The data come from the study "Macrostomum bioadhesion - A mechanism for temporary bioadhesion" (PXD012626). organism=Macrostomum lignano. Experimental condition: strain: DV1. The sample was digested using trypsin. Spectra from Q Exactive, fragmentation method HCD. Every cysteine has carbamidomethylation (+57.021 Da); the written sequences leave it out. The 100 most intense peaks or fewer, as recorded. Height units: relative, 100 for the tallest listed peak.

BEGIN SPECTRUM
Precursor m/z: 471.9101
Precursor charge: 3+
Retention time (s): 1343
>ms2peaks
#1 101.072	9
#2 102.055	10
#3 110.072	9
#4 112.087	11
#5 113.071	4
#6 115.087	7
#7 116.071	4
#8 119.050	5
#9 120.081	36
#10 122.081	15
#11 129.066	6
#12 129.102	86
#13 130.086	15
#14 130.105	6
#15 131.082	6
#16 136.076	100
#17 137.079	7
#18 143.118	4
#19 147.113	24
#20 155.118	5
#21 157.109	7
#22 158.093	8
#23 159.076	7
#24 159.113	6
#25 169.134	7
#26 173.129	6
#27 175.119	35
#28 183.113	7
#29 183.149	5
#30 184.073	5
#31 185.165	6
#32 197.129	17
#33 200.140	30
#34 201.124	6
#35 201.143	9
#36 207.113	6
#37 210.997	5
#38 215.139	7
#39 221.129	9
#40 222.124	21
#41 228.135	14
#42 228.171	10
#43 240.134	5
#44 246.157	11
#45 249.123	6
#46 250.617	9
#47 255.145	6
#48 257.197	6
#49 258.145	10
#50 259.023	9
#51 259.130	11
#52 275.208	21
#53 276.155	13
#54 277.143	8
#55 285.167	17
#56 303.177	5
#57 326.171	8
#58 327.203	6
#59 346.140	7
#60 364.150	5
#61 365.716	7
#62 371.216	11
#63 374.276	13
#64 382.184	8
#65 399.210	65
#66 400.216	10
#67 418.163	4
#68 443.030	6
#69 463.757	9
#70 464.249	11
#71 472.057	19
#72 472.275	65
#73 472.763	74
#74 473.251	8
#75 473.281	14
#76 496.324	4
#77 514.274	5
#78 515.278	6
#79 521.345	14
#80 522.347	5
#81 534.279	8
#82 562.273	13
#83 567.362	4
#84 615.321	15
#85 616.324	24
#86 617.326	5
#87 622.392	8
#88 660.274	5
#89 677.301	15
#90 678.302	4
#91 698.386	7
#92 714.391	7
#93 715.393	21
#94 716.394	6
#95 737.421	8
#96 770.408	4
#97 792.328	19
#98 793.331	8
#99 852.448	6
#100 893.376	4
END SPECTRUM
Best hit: RQNYDDTFVKK - secure
PTMs: none; Mass error: +2.6 ppm; Bonds covered: 9 of 10; Protein's organism: Macrostomum lignano; Residues the ladder does not order: R1-Q2
Peak identities:
* 147.11 = y1
* 275.21 = y2
* 374.28 = y3
* 521.35 = y4
* 622.39 = y5
* 737.42 = y6
* 852.45 = y7
* 285.17 = b2
* 399.21 = b3
* 562.27 = b4
* 677.30 = b5
* 792.33 = b6
* 893.38 = b7
* 129.10 = y1-H2O
* 130.09 = y1-NH3
* 257.20 = y2-H2O
* 382.18 = b3-NH3
* 660.27 = b5-NH3
* 371.22 = a3
* 534.28 = a4
* 346.14 = internal DTF-H2O
* 364.15 = internal DTF
* 101.07 = Imm-Q
* 112.09 = Imm-R-NH3
* 120.08 = Imm-F
* 136.08 = Imm-Y
* 130.11 = y1-H2O 13C
* 137.08 = Imm-Y 13C
* 400.22 = b3 13C
* 522.35 = y4 13C
* 678.30 = b5 13C
* 793.33 = b6 13C